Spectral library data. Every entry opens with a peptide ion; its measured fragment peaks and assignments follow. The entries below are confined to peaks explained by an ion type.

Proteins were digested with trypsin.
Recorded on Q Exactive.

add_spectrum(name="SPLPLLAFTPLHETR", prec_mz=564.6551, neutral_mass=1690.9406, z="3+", msms={157.097: (56.4, "a2"), 175.119: (34.3, "y1"), 183.149: (87.6, "int PL-CO"), 185.092: (61.5, "b2"), 185.128: (9.3, "int LA"), 199.181: (8.7, "int LL-CO"), 211.144: (75.9, "int PL"), 227.175: (8.7, "int LL"), 276.166: (11.2, "y2"), 298.174: (9.8, "b3"), 324.229: (29.3, "int LPL"), 395.264: (10.3, "int PLLA"), 542.267: (18.1, "y4"), 752.405: (100.0, "y6"), 853.453: (38.4, "y7"), 1000.523: (46.1, "y8"), 1071.561: (58.8, "y9"), 1184.636: (31.9, "y10")})
Probability: 99%

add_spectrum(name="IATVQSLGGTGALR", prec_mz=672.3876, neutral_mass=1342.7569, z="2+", msms={143.118: (8.5, "int LG-CO"), 157.133: (20.9, "a2"), 171.112: (8.6, "int LG"), 173.128: (35.9, "int TV-CO"), 175.119: (54.1, "y1"), 183.112: (3.7, "int TV-H2O"), 185.128: (42.3, "b2"), 201.123: (21.8, "int TV"), 228.133: (9.4, "int VQ"), 268.164: (28.9, "b3-H2O"), 286.176: (24.4, "b3"), 367.233: (4.0, "b4-H2O"), 574.327: (8.9, "y6"), 631.352: (67.0, "y7"), 744.434: (26.9, "y8"), 831.467: (100.0, "y9"), 942.501: (10.0, "y10-NH3"), 959.524: (89.6, "y10"), 1058.595: (21.6, "y11"), 1159.646: (10.4, "y12")})
Probability: 99%

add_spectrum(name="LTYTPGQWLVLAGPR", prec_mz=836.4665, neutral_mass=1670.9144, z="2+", msms={136.075: (39.3, "imm. Y"), 175.119: (25.0, "y1"), 187.144: (3.1, "a2"), 197.128: (15.9, "b2-H2O"), 215.138: (13.5, "b2"), 237.123: (2.7, "int TY-CO"), 265.118: (5.8, "int TY"), 360.190: (11.6, "b3-H2O"), 513.313: (3.0, "y5"), 597.343: (2.9, "y11++"), 612.386: (5.9, "y6"), 725.463: (10.9, "y7"), 911.546: (20.5, "y8"), 1096.629: (11.6, "y10"), 1193.677: (100.0, "y11")})
Probability: 99%

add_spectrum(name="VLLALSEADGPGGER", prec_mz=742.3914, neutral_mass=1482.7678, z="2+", msms={173.128: (12.3, "int LS-CO"), 175.118: (100.0, "y1"), 185.128: (33.5, "int LA"), 185.164: (40.5, "a2"), 201.122: (24.1, "int LS"), 213.159: (59.5, "b2"), 298.212: (11.8, "int LLA"), 326.243: (13.6, "b3"), 397.280: (12.4, "b4"), 572.277: (72.5, "y6"), 687.304: (13.1, "y7"), 758.339: (21.7, "y8"), 974.415: (62.8, "y10"), 1087.497: (19.7, "y11"), 1158.530: (14.1, "y12")})
Probability: 99%

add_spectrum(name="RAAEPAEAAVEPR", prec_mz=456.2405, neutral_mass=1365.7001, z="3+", msms={175.119: (66.5, "y1"), 255.145: (19.6, "y2-NH3"), 272.171: (100.0, "y2"), 401.213: (10.9, "y3"), 428.225: (91.5, "b4"), 500.283: (41.2, "y4"), 568.318: (14.4, "a6"), 571.320: (51.3, "y5"), 596.314: (56.7, "b6"), 642.357: (38.8, "y6"), 697.358: (3.5, "a7"), 725.357: (52.1, "b7"), 771.396: (14.8, "y7")})
Probability: 99%

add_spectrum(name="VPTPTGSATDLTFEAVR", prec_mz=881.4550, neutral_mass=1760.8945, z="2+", msms={169.133: (22.7, "a2"), 171.112: (22.9, "int AV"), 175.119: (57.5, "y1"), 197.128: (43.3, "b2"), 199.107: (35.8, "int PT"), 298.175: (19.7, "b3"), 722.380: (11.3, "y6"), 732.868: (100.0, "y14++"), 774.389: (20.4, "y15-H2O++"), 835.471: (34.5, "y7"), 950.492: (12.6, "y8"), 1051.536: (35.1, "y9"), 1122.580: (20.1, "y10"), 1209.613: (13.2, "y11"), 1266.630: (61.5, "y12"), 1367.669: (24.7, "y13"), 1464.730: (84.6, "y14"), 1565.774: (29.5, "y15")})
Probability: 99%